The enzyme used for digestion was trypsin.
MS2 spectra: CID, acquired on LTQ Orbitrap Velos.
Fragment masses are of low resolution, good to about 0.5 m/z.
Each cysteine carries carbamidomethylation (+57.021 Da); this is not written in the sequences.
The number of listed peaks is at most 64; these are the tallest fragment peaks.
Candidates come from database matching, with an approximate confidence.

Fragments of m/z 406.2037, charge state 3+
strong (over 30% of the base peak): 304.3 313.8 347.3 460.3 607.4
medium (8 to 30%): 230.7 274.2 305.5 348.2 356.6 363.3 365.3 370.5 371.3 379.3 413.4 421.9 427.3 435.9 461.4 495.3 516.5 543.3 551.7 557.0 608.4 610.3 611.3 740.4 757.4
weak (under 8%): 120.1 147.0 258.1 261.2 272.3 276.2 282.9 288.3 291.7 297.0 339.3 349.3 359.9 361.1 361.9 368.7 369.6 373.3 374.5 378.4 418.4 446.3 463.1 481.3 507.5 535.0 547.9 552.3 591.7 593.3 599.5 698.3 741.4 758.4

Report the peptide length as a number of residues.
Length: 11 residues.

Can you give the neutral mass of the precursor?
(m/z − 1.00728) × 3 = 1215.589 Da.

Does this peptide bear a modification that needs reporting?
No, none.

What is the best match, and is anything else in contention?
NAHSAEFLAEK
Conf.: 99%

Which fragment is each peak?
120.1 = Imm-F, 230.7 = y4++, 276.2 = y2, 304.3 = y5++, 347.3 = y3, 379.3 = b7++, 435.9 = b8++, 460.3 = y4, 461.4 = y4 M+1, 481.3 = b5, 516.5 = y9++, 593.3 = b6-NH3, 607.4 = y5, 608.4 = y5 M+1, 610.3 = b6, 611.3 = b6 M+1, 740.4 = b7-NH3, 741.4 = b7-NH3 M+1, 757.4 = b7, 758.4 = b7 M+1

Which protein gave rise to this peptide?
CTP synthase (glutamine hydrolyzing) (pyrG, Q601V1, Mesomycoplasma hyopneumoniae), residues 399 to 409.

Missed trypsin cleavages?
No site was missed.